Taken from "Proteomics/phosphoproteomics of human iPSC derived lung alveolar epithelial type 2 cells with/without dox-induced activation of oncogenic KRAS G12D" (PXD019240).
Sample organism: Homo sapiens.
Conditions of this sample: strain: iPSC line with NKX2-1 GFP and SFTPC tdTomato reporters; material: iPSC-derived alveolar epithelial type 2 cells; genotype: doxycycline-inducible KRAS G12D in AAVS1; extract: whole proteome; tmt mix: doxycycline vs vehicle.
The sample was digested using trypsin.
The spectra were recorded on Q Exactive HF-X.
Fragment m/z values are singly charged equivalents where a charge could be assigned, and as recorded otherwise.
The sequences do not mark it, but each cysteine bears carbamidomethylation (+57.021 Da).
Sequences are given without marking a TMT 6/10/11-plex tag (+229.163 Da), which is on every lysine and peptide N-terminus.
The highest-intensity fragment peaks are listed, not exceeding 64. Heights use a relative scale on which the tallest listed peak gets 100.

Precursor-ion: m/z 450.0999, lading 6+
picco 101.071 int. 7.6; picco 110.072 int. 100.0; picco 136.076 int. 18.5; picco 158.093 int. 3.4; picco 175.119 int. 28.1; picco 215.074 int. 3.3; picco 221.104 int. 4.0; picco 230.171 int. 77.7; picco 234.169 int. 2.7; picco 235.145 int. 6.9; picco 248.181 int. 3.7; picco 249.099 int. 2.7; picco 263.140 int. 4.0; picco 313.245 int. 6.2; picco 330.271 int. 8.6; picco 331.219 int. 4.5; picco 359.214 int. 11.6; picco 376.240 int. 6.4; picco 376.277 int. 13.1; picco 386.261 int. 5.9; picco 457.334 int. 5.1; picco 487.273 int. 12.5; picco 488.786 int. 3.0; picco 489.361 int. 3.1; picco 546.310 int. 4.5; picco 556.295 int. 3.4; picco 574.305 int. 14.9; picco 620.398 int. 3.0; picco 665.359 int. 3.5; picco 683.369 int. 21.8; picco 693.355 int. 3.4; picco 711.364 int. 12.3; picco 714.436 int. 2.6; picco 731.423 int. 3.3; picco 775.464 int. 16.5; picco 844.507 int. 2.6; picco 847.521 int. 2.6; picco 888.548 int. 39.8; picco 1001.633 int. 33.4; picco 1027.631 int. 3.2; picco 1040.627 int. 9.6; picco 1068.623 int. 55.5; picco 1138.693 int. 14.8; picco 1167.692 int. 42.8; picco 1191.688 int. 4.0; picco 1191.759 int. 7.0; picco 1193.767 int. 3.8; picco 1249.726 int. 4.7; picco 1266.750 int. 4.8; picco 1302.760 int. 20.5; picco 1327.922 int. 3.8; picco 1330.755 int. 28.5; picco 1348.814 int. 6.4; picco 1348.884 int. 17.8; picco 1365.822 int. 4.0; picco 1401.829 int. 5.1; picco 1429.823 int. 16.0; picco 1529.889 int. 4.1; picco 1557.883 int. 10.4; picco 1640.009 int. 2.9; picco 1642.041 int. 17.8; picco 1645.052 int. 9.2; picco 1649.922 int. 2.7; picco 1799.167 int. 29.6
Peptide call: EQSHKVYVQHLLKQDR, probability 99%
Chemical formula: C112[13C]12H202N31[15N]3O32
Monoisotopic mass: 2694.5538 Da
Error: +0.7 ppm
Share of listed intensity explained: 78%
Precursor neutral mass: 2694.556 Da
Labelled peaks:
picco 101.071 int. 7.6 (Q immonium); picco 110.072 int. 100.0 (H immonium); picco 136.076 int. 18.5 (Y immonium); picco 158.093 int. 3.4 (y1-NH3); picco 175.119 int. 28.1 (y1); picco 215.074 int. 3.3 (n/a); picco 221.104 int. 4.0 (n/a); picco 230.171 int. 77.7 (whole tag); picco 234.169 int. 2.7 (n/a); picco 235.145 int. 6.9 (int. VY-CO); picco 248.181 int. 3.7 (n/a); picco 249.099 int. 2.7 (n/a); picco 263.140 int. 4.0 (int. VY); picco 313.245 int. 6.2 (n/a); picco 330.271 int. 8.6 (n/a); picco 331.219 int. 4.5 (a1); picco 359.214 int. 11.6 (b1); picco 376.240 int. 6.4 (n/a); picco 376.277 int. 13.1 (n/a); picco 386.261 int. 5.9 (n/a); picco 457.334 int. 5.1 (int. KV); picco 487.273 int. 12.5 (b2); picco 488.786 int. 3.0 (n/a); picco 489.361 int. 3.1 (n/a); picco 546.310 int. 4.5 (a3); picco 556.295 int. 3.4 (b3-H2O); picco 574.305 int. 14.9 (b3); picco 620.398 int. 3.0 (int. KVY); picco 665.359 int. 3.5 (n/a); picco 683.369 int. 21.8 (a4); picco 693.355 int. 3.4 (b4-H2O); picco 711.364 int. 12.3 (b4); picco 714.436 int. 2.6 (int. LKQD); picco 731.423 int. 3.3 (n/a); picco 775.464 int. 16.5 (y4); picco 844.507 int. 2.6 (n/a); picco 847.521 int. 2.6 (n/a); picco 888.548 int. 39.8 (y5); picco 1001.633 int. 33.4 (y6); picco 1027.631 int. 3.2 (n/a); picco 1040.627 int. 9.6 (a5); picco 1068.623 int. 55.5 (b5); picco 1138.693 int. 14.8 (y7); picco 1167.692 int. 42.8 (b6); picco 1191.688 int. 4.0 (n/a); picco 1191.759 int. 7.0 (n/a); picco 1193.767 int. 3.8 (n/a); picco 1249.726 int. 4.7 (y8-NH3); picco 1266.750 int. 4.8 (y8); picco 1302.760 int. 20.5 (a7); picco 1327.922 int. 3.8 (n/a); picco 1330.755 int. 28.5 (b7); picco 1348.814 int. 6.4 (n/a); picco 1348.884 int. 17.8 (n/a); picco 1365.822 int. 4.0 (y9); picco 1401.829 int. 5.1 (a8); picco 1429.823 int. 16.0 (b8); picco 1529.889 int. 4.1 (a9); picco 1557.883 int. 10.4 (b9); picco 1640.009 int. 2.9 (n/a); picco 1642.041 int. 17.8 (n/a); picco 1645.052 int. 9.2 (n/a); picco 1649.922 int. 2.7 (n/a); picco 1799.167 int. 29.6 (n/a)